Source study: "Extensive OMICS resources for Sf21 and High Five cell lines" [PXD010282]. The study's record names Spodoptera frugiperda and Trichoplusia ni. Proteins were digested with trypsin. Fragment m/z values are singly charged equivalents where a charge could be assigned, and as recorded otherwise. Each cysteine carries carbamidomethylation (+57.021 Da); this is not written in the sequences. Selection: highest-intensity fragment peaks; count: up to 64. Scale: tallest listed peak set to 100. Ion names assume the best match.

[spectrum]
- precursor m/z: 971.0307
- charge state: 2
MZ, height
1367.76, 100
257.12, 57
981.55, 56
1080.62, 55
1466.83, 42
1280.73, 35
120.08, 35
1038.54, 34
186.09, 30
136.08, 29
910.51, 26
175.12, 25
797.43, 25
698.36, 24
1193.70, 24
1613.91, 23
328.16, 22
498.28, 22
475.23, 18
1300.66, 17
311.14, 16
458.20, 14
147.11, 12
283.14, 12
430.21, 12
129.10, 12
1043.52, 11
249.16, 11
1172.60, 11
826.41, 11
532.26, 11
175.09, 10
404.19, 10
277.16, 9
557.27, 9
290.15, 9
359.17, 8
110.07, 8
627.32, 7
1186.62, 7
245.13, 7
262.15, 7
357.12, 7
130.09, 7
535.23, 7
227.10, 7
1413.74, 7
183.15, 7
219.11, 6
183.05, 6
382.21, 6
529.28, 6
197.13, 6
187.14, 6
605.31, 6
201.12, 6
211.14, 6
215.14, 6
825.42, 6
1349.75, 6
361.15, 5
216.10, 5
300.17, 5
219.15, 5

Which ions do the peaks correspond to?
y1 = 175.12, y2 = 262.15, y4 = 498.28, y5 = 627.32, y6 = 698.36, y7 = 797.43, y8 = 910.51, y9 = 981.55, y10 = 1080.62, y11 = 1193.70, y12 = 1280.73, y13 = 1367.76, y14 = 1466.83, y15 = 1613.91, b2 = 186.09, b3 = 257.12, b4 = 328.16, b5 = 475.23, y2-NH3 = 245.13, y13-H2O = 1349.75, b4-NH3 = 311.14, b5-NH3 = 458.20, b6-NH3 = 557.27, a4 = 300.17, SL internal = 201.12, AF internal = 219.11, AAF internal = 290.15, NAAF internal = 404.19, imm(H) = 110.07, imm(F) = 120.08

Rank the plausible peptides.
ANAAFVSSLVALVAEHVSR
Reliability: 98%
Lower-ranked matches: none found

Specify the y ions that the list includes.
y1, y2, y4, y5, y6, y7, y8, y9, y10, y11, y12, y13, y14 and y15.

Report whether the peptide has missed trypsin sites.
None present.

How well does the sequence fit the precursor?
Error in ppm: -0.6 (calculated m/z 971.0313).

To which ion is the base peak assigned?
m/z 1367.76 = y13; the last 13 residues (SSLVALVAEHVSR), charge 1+.